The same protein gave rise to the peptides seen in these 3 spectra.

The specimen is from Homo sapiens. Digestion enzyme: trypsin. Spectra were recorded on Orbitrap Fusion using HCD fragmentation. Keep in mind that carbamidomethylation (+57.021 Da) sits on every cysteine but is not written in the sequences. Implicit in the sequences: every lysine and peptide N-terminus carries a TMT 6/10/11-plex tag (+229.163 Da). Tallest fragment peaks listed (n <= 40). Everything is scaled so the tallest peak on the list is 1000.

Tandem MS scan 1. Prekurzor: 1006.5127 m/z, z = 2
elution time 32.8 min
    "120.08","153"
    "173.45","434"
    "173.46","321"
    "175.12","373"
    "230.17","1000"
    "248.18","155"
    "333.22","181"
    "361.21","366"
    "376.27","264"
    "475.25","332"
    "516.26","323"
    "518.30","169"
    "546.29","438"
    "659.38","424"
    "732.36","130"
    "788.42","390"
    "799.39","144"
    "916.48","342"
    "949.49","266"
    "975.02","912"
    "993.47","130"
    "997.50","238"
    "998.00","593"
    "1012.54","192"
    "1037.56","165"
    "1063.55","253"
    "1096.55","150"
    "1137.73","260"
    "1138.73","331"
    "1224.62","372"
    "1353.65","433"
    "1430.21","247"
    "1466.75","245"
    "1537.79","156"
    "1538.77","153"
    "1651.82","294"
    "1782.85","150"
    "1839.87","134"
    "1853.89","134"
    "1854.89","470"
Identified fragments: 175.12 (y1), 949.49 (y8), 1096.55 (y9), 1224.62 (y10), 1353.65 (y11), 1466.75 (y12), 1537.79 (y13), 1651.82 (y14), 361.21 (b1), 475.25 (b2), 546.29 (b3), 659.38 (b4), 788.42 (b5), 916.48 (b6), 1063.55 (b7), 333.22 (a1), 518.30 (a3), 997.50 (precursor-H2O^2+), 998.00 (precursor-NH3^2+), 120.08 (imm(F)), 230.17 (intact tag)
Possible peptides:
1. MNALEQFSQNAFQVR (prob. 99%)

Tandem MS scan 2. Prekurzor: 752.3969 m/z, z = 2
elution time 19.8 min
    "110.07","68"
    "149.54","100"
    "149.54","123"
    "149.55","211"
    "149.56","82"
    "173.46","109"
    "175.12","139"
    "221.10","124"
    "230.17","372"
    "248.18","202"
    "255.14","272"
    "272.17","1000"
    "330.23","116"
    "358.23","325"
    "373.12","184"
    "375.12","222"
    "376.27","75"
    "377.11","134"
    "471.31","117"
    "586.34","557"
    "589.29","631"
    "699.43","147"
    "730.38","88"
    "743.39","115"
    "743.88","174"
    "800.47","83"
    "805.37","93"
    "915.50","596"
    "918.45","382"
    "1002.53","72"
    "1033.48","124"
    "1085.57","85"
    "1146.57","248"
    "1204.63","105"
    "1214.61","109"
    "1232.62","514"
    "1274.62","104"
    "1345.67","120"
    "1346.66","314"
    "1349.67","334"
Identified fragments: 175.12 (y1), 272.17 (y2), 589.29 (y5), 805.37 (y7), 918.45 (y8), 1033.48 (y9), 1146.57 (y10), 358.23 (b1), 471.31 (b2), 586.34 (b3), 699.43 (b4), 800.47 (b5), 915.50 (b6), 1002.53 (b7), 1232.62 (b9), 255.14 (y2-NH3), 1085.57 (b8-H2O), 1214.61 (b9-H2O), 330.23 (a1), 1204.63 (a9), 743.39 (precursor-H2O^2+), 743.88 (precursor-NH3^2+), 230.17 (intact tag)
Possible peptides:
1. QLDITDSTEPR (prob. 99%)

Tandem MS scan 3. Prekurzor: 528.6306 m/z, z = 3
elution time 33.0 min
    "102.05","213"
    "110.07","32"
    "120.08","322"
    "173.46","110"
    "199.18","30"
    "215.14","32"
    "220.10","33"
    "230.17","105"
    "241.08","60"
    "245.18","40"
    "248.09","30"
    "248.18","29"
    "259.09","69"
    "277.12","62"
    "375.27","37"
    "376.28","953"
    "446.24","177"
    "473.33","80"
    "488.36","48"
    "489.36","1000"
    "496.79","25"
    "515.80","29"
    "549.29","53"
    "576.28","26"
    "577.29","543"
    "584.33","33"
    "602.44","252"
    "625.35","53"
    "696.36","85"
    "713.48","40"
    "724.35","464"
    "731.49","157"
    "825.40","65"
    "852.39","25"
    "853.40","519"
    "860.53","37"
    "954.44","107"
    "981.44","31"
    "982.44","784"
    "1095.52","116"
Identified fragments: 376.28 (y1), 489.36 (y2), 245.18 (y2^2+), 602.44 (y3), 731.49 (y4), 860.53 (y5), 446.24 (b2), 577.29 (b3), 724.35 (b4), 853.40 (b5), 982.44 (b6), 1095.52 (b7), 713.48 (y4-H2O), 549.29 (a3), 696.36 (a4), 825.40 (a5), 954.44 (a6), 241.08 (internal EE-H2O), 259.09 (internal EE), 277.12 (internal FE), 102.05 (imm(E)), 120.08 (imm(F)), 230.17 (intact tag)
Possible peptides:
1. SEMFEELLK (prob. 99%)

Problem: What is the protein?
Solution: EF-hand calcium-binding domain-containing protein 5 (EFCAB5, A4FU69).